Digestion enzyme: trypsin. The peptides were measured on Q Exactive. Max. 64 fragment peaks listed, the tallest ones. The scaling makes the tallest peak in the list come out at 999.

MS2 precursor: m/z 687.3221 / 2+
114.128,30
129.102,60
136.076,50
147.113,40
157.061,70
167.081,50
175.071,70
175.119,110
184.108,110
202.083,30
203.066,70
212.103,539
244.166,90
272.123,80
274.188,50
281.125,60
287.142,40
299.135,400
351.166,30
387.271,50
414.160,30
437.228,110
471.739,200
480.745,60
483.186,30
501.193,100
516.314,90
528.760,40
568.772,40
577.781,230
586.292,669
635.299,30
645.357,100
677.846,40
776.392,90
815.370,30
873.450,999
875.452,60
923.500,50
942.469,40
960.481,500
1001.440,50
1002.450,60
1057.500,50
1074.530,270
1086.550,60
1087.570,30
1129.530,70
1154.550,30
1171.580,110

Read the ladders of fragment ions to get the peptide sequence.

Neutral precursor mass: 1372.630 Da, from m/z 687.3221 at charge 2+.

y fragments, read from the C-terminus, starting with one water and one proton (19.018):
y1 175.119: +156.101 = R
y2 274.188: +99.069 = V
y3 387.271: +113.083 = L/I
y4 516.314: +129.043 = E
y5 645.357: +129.043 = E
y6 776.392: +131.035 = M
y7 873.450: +97.058 = P
y8 960.481: +87.031 = S
y9 1074.530: +114.049 = N
y10 1171.580: +97.050 = P
Whole peptide (MH+) minus the last y ion: 202.06 = a gap that fits D + S (order open)

b-ion series, N-terminus onward, starting at 1.007 (a proton):
b2 203.066: +202.059 = a gap that fits A + M, or C + V, or D + S (order open)
b4 414.160: +211.094 = a gap that fits N + P (order open)
b5 501.193: +87.033 = S

Combined: (202.059 Da)PNSPMEELVR. These steps give only the mass of each gap. L stands for leucine or isoleucine, which have the same mass.

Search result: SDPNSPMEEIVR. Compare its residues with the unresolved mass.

202.059: SD, 202.059 by calculation
The whole peptide comes to 1372.629 Da, against 1372.630 measured.

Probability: 99%
Identified fragments:
175.119 → y1
274.188 → y2
387.271 → y3
516.314 → y4
645.357 → y5
776.392 → y6
873.450 → y7
437.228 → y7²⁺
960.481 → y8
480.745 → y8²⁺
1074.530 → y9
1171.580 → y10
586.292 → y10²⁺
203.066 → b2
414.160 → b4
501.193 → b5
942.469 → y8-H2O
471.739 → y8-H2O²⁺
1057.500 → y9-NH3
528.760 → y9-H2O²⁺
1154.550 → y10-NH3
577.781 → y10-NH3²⁺
483.186 → b5-H2O
175.071 → a2
272.123 → a3
184.108 → internal PN-CO
202.083 → internal NS
212.103 → internal PN
281.125 → internal PNS-H2O
299.135 → internal PNS